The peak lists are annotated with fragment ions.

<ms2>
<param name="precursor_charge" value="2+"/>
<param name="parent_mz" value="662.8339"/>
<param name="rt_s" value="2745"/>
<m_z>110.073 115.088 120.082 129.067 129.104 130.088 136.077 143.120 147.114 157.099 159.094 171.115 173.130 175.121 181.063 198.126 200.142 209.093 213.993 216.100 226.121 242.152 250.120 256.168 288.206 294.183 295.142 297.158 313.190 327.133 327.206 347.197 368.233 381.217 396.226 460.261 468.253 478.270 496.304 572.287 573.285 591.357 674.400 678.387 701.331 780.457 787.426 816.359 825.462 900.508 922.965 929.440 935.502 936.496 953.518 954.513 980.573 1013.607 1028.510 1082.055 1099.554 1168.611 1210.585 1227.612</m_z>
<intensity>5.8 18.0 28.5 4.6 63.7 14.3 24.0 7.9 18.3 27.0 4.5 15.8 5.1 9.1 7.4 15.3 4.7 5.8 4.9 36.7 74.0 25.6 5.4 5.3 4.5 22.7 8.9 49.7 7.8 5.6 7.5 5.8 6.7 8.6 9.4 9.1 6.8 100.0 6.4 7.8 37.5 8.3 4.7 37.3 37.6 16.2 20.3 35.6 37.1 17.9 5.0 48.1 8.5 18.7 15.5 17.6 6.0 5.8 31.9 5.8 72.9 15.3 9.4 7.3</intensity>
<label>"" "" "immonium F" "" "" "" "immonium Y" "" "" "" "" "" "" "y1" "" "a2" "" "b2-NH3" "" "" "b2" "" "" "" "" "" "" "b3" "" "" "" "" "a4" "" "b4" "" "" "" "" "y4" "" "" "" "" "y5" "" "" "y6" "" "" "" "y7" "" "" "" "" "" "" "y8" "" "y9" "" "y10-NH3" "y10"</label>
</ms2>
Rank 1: PQAVIDEFYSR (prob. 0.99)
PTMs: none
Elemental formula: C60H89N15O19
Calculated monoisotopic mass: 1323.6459 Da
Explained intensity: 39%
Bonds covered: 8 of 10
Taxon: Homo sapiens

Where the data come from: Organism: Homo sapiens. The method of fragmentation was HCD.